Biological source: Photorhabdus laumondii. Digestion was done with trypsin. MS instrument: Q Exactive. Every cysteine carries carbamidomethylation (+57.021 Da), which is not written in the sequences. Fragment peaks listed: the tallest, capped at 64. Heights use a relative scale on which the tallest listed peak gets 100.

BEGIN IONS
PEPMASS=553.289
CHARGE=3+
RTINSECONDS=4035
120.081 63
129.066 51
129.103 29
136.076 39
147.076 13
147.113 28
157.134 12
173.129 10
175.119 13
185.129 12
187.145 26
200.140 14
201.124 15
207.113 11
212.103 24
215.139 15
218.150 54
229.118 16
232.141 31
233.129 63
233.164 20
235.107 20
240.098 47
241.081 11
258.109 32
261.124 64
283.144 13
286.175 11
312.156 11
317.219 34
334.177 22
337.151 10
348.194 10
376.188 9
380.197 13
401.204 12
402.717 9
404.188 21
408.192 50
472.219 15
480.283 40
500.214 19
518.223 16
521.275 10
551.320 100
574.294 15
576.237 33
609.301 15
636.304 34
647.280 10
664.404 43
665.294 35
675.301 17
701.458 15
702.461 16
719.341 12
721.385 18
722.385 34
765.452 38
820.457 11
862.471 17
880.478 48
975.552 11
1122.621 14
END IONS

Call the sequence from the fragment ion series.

Precursor (3+) at m/z 553.289: neutral mass 1656.845 Da.

From a start of water plus a proton (19.018), the y ions read from the C-terminal end:
y1 147.113: +128.095 = K
y2 218.150: +71.037 = A
y3 317.219: +99.069 = V
y4 480.283: +163.064 = Y
y5 551.320: +71.037 = A
y6 664.404: +113.084 = L/I
y7 765.452: +101.048 = T
y8 880.478: +115.026 = D
From the last y ion up to MH+: 777.37 = a stretch of undetermined residues

b series from the N-terminal end, starting value H+ (1.007):
b2 258.109: +257.102 = tentatively A + W, or C(+57.02) + P, or E + Q, order unknown
b4 518.223: +260.114 = tentatively L/I + M(+15.99), or P + Y, order unknown
b5 665.294: +147.071 = F

From b 665.294, y 880.478 and the neutral mass: 113.09 = L/I

Sequence with mass gaps: {257.102}{260.114}FLDTLAYVAK. L stands for leucine or isoleucine, which have the same mass.

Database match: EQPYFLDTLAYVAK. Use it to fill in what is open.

257.102 = EQ (calculated 257.101)
260.114 = PY (calculated 260.116)
The peptide's calculated mass is 1656.840 Da.

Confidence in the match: confident, 99%
Peak labels: 120.081 imm F, 129.103 y_1-H2O, 136.076 imm Y, 147.113 y_1, 157.134 internal LA-CO, 185.129 internal LA, 187.145 internal TL-CO, 200.140 y_2-H2O, 201.124 y_2-NH3, 207.113 internal AY-CO, 215.139 internal TL, 218.150 y_2, 229.118 internal LD, 233.129 internal PY-CO, 235.107 internal AY, 240.098 b_2-H2O, 241.081 b_2-NH3, 258.109 b_2, 261.124 internal PY, 286.175 internal TLA, 317.219 y_3, 334.177 internal AYV, 337.151 b_3-H2O, 348.194 internal LAY, 376.188 internal FLD, 401.204 internal DTLA, 408.192 internal PYF, 480.283 y_4, 500.214 b_4-H2O, 518.223 b_4, 521.275 internal PYFL, 551.320 y_5, 636.304 internal PYFLD, 647.280 b_5-H2O, 664.404 y_6, 665.294 b_5, 765.452 y_7, 862.471 y_8-H2O, 880.478 y_8, 975.552 y_9-H2O, 1122.621 y_10-H2O